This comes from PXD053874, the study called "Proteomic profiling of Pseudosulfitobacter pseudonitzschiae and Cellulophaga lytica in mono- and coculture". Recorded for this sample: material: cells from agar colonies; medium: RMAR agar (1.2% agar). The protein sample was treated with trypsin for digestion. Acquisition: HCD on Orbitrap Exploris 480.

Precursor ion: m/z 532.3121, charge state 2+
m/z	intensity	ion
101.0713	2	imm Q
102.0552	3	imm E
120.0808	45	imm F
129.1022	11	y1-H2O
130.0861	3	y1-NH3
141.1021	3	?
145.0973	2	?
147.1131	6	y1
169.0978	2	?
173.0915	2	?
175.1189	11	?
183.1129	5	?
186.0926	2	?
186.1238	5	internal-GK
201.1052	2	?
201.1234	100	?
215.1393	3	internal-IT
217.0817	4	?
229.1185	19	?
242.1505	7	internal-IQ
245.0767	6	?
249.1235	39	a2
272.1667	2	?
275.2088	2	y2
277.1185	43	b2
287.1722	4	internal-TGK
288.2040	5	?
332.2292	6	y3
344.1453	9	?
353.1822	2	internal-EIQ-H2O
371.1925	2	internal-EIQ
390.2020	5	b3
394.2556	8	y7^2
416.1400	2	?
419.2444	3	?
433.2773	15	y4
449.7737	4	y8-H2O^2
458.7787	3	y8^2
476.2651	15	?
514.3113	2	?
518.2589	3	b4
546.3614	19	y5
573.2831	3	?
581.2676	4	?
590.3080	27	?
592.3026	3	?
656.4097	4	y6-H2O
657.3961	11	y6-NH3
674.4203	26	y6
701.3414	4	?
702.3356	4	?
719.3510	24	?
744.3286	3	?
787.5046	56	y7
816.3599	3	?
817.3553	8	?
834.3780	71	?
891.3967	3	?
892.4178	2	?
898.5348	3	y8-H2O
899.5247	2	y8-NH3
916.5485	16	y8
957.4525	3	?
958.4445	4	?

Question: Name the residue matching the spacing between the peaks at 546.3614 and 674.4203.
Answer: Gap: 128.0589 | Match: glutamine (Q) | Residue mass: 128.0586

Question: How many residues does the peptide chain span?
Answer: Peptide length = 9 residues.

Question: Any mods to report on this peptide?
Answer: Nope.

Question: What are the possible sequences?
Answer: FEIQITGKK
Estimated confidence: 0.99

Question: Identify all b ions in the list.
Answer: b2, b3 and b4.

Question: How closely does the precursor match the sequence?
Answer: Error in ppm: +2.2 (calculated m/z 532.3109).